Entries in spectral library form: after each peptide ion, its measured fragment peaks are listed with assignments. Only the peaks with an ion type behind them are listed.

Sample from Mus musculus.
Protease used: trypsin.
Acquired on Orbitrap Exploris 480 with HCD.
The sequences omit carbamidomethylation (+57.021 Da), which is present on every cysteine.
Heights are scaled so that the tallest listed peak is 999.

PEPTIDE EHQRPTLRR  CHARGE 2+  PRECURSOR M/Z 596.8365
112.087	52	immonium R-NH3
157.108	58	y1-H2O
175.119	665	y1
249.099	56	b2-H2O
267.108	79	b2
395.167	27	b3
501.268	31	b8-NH3++
509.781	123	b8++
523.306	27	y8-H2O++
523.801	97	y8-NH3++
532.314	155	y8++
551.269	60	b4
587.831	446	precursor-H2O++
588.325	999	precursor-NH3++
625.380	44	y5-NH3
642.405	57	y5
862.452	31	b7
1001.525	38	b8-NH3
1018.554	217	b8
Confidence: 98%